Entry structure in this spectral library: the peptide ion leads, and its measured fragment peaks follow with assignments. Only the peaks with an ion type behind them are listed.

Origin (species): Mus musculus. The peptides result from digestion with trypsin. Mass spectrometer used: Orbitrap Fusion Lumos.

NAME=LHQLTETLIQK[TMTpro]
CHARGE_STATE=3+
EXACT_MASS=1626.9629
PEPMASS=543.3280
Product m/z	rel_int	annotation
110.071	22	imm. H
197.128	4	LT-H2O internal
215.138	3	LT internal
226.163	3	y1 2+
242.149	5	QL internal
251.150	24	b2
266.124	5	HQ internal
305.214	29	intact tag
379.208	29	b3
451.319	100	y1
492.292	12	b4
562.350	42	y2-NH3
575.328	7	b5-H2O
579.377	49	y2
593.338	9	b5
692.460	13	y3
704.369	6	b6-H2O
722.381	12	b6
805.417	37	b7-H2O
823.427	20	b7
918.500	10	b8-H2O
936.512	6	b8
END
How sure: 0.99

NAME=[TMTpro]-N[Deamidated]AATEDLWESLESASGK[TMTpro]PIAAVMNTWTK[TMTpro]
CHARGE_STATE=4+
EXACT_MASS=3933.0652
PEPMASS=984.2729
Product m/z	rel_int	annotation
159.091	61	imm. W
173.128	8	SL-CO internal
183.149	15	PI-CO internal
199.071	6	ES-H2O internal
201.123	6	SL internal
211.144	11	PI internal
216.097	8	NT internal
217.081	8	ES internal
242.149	6	AAV internal
243.133	6	LE internal
282.181	9	PIA internal
305.214	38	intact tag
316.130	7	WE internal
353.217	10	PIAA internal
385.150	11	WES-H2O internal
403.161	11	WES internal
420.241	33	b1
451.319	79	y1
452.284	7	PIAAV internal
490.330	8	GK[TMTpro] internal
491.278	9	b2
552.367	46	y2
562.314	23	b3
577.361	11	SGK[TMTpro] internal
663.362	7	b4
738.446	18	y3
792.403	8	b5
839.491	9	y4
907.431	85	b6
953.534	7	y5
1020.515	100	b7
1206.593	30	b8
1325.723	5	y9
1335.635	8	b9
1404.657	6	b10-H2O
END
How sure: 0.99

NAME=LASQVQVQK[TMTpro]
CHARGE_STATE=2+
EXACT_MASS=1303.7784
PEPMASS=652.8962
Product m/z	rel_int	annotation
157.133	37	a2
159.076	6	AS internal
185.128	67	b2
188.102	4	SQ-CO internal
198.086	14	SQ-H2O internal
200.139	21	QV-CO internal
216.097	81	SQ internal
228.133	41	QV internal
254.147	10	b3-H2O
269.124	19	ASQ-H2O internal
272.160	14	b3
287.134	19	ASQ internal
305.213	28	intact tag
315.165	23	SQV internal
382.207	22	b4-H2O
383.191	4	b4-NH3
386.202	17	ASQV internal
400.218	16	b4
451.319	100	y1
481.277	5	b5-H2O
482.257	4	b5-NH3
499.289	11	b5
561.367	20	y2-H2O
562.351	39	y2-NH3
579.377	83	y2
678.445	58	y3
788.492	10	y4-H2O
789.478	29	y4-NH3
806.503	26	y4
905.571	12	y5
END
How sure: 0.99

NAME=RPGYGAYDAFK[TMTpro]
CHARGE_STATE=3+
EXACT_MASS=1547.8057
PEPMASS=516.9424
Product m/z	rel_int	annotation
120.080	43	imm. F
136.075	44	imm. Y
305.214	16	intact tag
451.319	100	y1
531.266	11	b5
574.308	21	a6
598.387	25	y2
602.303	33	b6
652.401	13	y3-NH3
669.424	5	y3
737.371	10	a7
765.365	5	b7
863.366	8	b8-NH3
880.391	78	b8
951.428	11	b9
END
How sure: 0.99

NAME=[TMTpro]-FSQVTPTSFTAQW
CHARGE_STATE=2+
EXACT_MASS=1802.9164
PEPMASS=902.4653
Product m/z	rel_int	annotation
120.080	31	imm. F
145.096	8	TA-CO internal
155.081	6	TA-H2O internal
159.091	11	imm. W
171.112	12	TP-CO internal
173.091	8	TA internal
181.096	12	TP-H2O internal
199.107	15	TP internal
200.102	6	AQ internal
205.096	8	y1
207.112	9	SF-CO internal
235.107	5	SF internal
268.128	17	PTS-H2O internal
286.138	8	PTS internal
305.213	27	intact tag
315.144	37	y2-H2O
316.128	30	y2-NH3
333.155	5	y2
424.287	14	a1
452.281	31	b1
521.304	7	b2-H2O
539.313	21	b2
639.377	17	a3
649.361	19	b3-H2O
667.372	83	b3
738.445	27	a4
766.440	77	b4
839.492	6	a5
849.477	13	b5-H2O
867.487	100	b5
END
How sure: 0.99